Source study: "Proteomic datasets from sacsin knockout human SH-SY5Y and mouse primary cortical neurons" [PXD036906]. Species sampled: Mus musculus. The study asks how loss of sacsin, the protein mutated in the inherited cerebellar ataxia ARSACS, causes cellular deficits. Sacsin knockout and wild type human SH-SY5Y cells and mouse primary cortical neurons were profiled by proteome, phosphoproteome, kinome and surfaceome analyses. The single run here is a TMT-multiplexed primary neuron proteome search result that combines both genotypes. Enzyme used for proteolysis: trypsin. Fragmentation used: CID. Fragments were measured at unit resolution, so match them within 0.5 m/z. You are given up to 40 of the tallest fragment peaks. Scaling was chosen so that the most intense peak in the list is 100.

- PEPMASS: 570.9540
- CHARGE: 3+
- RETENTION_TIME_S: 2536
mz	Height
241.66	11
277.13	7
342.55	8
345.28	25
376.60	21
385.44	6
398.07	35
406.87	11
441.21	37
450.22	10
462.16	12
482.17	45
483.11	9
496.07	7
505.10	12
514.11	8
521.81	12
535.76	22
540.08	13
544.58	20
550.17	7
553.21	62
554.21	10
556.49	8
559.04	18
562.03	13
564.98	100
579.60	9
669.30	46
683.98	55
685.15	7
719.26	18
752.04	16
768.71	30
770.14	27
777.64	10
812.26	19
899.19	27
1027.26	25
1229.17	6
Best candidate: [TMT6plex]-YFETEQMAHAVR
Assignment confidence: almost certain
Modifications: a TMT 6/10/11-plex tag on the N-terminus | Error: +0.2 ppm | Matched intensity: 73% | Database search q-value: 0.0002 | Source protein: F-BAR and double SH3 domains protein 2 (Fchsd2, Q3USJ8) | Location: 155-166 | Species: Mus musculus | Stretches of unproven order: Y1-F2
Matched peaks:
- 241.66: y4^2+
- 277.13: y5^2+
- 342.55: y6^2+
- 345.28: y3
- 406.87: y7^2+
- 450.22: b5^2+
- 462.16: y8-18^2+
- 482.17: y4
- 483.11: y4 isotope
- 505.10: b6-18^2+
- 514.11: b6^2+
- 521.81: y9^2+
- 540.08: b2
- 553.21: y5
- 554.21: y5 isotope
- 564.98: p-18^3+
- 579.60: b7^2+
- 669.30: b3
- 683.98: b9^2+ or y6
- 719.26: b10^2+
- 768.71: b11^2+
- 770.14: b4
- 812.26: y7
- 899.19: b5
- 1027.26: b6
- 1229.17: b8